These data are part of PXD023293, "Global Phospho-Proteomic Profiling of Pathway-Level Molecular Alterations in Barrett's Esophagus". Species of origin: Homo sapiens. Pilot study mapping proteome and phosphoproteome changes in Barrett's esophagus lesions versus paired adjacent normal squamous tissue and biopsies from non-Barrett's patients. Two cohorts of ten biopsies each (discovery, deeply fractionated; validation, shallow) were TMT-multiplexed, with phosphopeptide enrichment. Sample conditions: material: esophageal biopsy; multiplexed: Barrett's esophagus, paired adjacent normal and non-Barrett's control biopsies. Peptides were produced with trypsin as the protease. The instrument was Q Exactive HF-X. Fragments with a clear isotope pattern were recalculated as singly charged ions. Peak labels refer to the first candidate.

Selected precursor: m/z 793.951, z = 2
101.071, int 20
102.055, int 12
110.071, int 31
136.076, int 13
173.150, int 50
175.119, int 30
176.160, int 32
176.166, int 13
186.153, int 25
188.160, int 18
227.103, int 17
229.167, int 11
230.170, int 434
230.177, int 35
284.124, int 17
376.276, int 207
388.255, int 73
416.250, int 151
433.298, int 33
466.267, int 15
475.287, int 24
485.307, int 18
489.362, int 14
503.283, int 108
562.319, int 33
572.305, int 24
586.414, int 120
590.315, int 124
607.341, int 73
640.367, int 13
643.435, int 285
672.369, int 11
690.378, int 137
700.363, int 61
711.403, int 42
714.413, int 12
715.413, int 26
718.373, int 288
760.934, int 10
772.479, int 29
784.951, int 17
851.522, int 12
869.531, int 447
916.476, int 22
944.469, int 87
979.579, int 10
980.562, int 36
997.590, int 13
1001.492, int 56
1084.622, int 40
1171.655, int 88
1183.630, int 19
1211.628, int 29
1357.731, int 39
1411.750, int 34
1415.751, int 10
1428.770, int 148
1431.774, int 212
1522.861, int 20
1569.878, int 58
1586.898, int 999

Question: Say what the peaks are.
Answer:
  101.071 immonium Q
  102.055 immonium E
  227.103 internal-PE
  230.170 whole tag
  284.124 internal-PEG
  376.276 y1
  388.255 a1
  416.250 b1
  475.287 a2
  489.362 y2
  503.283 b2
  562.319 a3
  572.305 b3-H2O
  586.414 y3
  590.315 b3
  643.435 y4
  690.378 a4
  700.363 b4-H2O
  718.373 b4
  772.479 y5
  784.951 precursor-H2O++
  851.522 y6-H2O
  869.531 y6
  916.476 a6
  944.469 b6
  979.579 y7-H2O
  980.562 y7-NH3
  997.590 y7
  1001.492 b7
  1084.622 y8
  1171.655 y9
  1183.630 a9
  1211.628 b9
  1586.898 precursor

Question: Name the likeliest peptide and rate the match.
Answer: [+229.1629]-WSSQPEGPLK[+229.1629], 99%

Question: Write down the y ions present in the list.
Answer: y1, y2, y3, y4, y5, y6, y7, y8 and y9.

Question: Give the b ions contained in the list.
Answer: b1, b2, b3, b4, b6, b7 and b9.